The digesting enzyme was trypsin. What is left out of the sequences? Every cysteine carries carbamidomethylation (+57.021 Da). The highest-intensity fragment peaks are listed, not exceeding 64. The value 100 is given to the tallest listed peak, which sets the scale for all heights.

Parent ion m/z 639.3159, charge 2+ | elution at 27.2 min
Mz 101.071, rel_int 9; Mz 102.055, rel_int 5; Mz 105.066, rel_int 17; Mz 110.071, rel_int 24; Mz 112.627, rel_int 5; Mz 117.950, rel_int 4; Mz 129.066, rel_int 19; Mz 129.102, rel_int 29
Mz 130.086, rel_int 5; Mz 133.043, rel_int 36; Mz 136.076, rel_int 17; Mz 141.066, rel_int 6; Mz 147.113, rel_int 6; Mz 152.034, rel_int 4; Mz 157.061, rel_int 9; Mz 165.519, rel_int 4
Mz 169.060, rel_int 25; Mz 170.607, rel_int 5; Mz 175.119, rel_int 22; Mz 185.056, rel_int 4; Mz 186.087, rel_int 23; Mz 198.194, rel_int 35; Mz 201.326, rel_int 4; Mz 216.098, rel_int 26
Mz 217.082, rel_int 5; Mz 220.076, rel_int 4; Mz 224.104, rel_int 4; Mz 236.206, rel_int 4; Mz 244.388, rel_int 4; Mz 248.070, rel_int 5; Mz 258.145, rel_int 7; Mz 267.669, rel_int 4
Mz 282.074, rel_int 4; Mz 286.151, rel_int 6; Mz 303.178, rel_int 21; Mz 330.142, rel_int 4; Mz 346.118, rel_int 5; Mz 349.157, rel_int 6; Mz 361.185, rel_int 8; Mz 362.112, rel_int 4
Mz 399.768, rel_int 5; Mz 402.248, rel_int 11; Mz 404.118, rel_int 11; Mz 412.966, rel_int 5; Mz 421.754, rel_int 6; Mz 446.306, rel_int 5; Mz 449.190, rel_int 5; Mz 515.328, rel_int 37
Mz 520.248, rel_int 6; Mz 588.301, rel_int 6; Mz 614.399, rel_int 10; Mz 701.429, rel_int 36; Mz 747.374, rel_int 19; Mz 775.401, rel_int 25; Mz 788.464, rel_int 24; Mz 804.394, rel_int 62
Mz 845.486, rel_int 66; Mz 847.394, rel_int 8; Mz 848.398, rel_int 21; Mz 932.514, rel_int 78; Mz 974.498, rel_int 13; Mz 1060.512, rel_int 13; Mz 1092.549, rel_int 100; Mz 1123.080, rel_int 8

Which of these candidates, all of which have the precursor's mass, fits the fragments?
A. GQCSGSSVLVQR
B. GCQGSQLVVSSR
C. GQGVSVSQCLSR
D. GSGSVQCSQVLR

The peptide is GQCSGSSVLVQR (A).

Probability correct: 99%
Peak identities:
m/z 101.07: imm Q
m/z 133.04: imm C(cam)
m/z 169.06: b2-NH3
m/z 175.12: y1
m/z 186.09: b2
m/z 220.08: int(CS-CO)
m/z 248.07: int(CS)
m/z 286.15: y2-NH3
m/z 303.18: y2
m/z 346.12: b3
m/z 402.25: y3
m/z 515.33: y4
m/z 614.40: y5
m/z 701.43: y6
m/z 788.46: y7
m/z 845.49: y8
m/z 932.51: y9
m/z 1092.55: y10